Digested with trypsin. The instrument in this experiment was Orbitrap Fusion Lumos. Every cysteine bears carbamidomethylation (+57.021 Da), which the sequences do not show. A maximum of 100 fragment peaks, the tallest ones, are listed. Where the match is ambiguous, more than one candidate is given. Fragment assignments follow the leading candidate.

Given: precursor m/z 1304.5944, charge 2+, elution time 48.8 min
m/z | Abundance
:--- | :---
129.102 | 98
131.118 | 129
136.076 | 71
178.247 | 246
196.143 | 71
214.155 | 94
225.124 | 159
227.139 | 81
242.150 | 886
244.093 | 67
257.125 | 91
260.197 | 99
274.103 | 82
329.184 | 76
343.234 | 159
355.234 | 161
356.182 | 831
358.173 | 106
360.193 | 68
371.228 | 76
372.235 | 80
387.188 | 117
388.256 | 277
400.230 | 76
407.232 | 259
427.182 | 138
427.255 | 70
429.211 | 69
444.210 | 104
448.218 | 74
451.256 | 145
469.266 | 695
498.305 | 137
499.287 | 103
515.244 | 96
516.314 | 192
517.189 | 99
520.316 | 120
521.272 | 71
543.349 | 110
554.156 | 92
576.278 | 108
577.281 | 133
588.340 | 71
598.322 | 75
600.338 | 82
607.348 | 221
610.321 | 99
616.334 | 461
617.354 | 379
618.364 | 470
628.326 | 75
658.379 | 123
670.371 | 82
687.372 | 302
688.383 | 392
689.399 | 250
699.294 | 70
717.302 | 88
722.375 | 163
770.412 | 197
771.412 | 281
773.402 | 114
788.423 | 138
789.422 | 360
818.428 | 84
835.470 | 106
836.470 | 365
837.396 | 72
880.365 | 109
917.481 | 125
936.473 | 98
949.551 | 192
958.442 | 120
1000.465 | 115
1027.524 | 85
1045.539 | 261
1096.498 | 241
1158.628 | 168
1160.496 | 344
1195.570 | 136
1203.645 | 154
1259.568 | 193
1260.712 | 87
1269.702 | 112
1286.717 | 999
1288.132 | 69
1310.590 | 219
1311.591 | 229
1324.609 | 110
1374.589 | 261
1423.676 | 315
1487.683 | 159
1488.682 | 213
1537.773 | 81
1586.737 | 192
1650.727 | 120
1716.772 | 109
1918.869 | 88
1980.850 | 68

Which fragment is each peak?
129.102: y1-H2O
136.076: immonium Y
214.155: a2
225.124: b2-NH3
242.150: b2
260.197: y2
274.103: SDA internal
329.184: QLS internal
343.234: y3-CH4SO
355.234: b3
387.188: LSDA internal
407.232: y3
444.210: QLSD internal
520.316: y4
543.349: y5-CH4SO
554.156: CYDD internal
600.338: a6
607.348: y5
610.321: b6-H2O
628.326: b6
658.379: y6-CH4SO
722.375: y6
773.402: y7-CH4SO
837.396: y7
958.442: b9
1000.465: y8
1096.498: y9-CH4SO
1160.496: y9
1195.570: y10-CH4SO
1259.568: y10
1310.590: y11-CH4SO
1311.591: y11-CH4SO isotope
1374.589: y11
1423.676: y12-CH4SO
1487.683: y12
1488.682: y12 isotope
1586.737: y13-CH4SO
1650.727: y13
1980.850: y16

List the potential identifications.
IQLSDASNEYIDVCYDDSLM(+15.99)LK
Conf.: confident, 99%